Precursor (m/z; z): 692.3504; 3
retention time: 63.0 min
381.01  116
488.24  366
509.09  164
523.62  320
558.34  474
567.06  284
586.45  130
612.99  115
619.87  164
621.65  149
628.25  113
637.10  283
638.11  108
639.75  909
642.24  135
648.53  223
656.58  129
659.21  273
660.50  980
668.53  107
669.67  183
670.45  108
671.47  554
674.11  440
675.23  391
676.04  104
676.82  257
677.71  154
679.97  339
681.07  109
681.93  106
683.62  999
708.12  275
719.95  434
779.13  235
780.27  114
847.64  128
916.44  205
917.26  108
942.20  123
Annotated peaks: y3 +HPQ 381.01 | y4 +Q 509.09 | y5 +Q 637.10 | y6 +A 708.12 | y7 +A 779.13 | y8 +Y 942.20 | y11++ +AAS 586.45 | b9++ 523.62 | b10++ +S 567.06 | b11++ +Y 648.53 | b13++ +AA 719.95 | b15++ +QQ 847.64 | b16++ +H 916.44 | b10-H2O++ 558.34 | b11-H2O++ 639.75 | y5 isotope 638.11 | y7 isotope 780.27
Possible identities: {"(tmt)-TQSSASLAASYAAQQHPQ": "fairly high"}
Modified residues: a TMT 6/10/11-plex tag on the N-terminus | Molecular formula: C85[13C]4H140N25[15N]O31 | Monoisotopic mass: 2074.0282 Da | Matched intensity: 41% | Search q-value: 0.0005 | Organism: Homo sapiens | Neutral mass: 2074.029 Da | Cleavage: one end was not made by the enzyme

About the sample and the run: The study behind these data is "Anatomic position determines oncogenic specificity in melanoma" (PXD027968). The sample was sourced from Homo sapiens. Conditions of this sample: strain: WM3918; material: melanoma cells; genotype: CRKL overexpression; extract: anti-V5 immunoprecipitation; multiplexed groups: V5-tagged CRKL bait (6 replicates) and untagged CRKL control (5 replicates). Proteolytic enzyme: trypsin. MS/MS on Orbitrap Fusion Lumos, fragmentation by CID. Fragment m/z values are accurate only to about 0.5.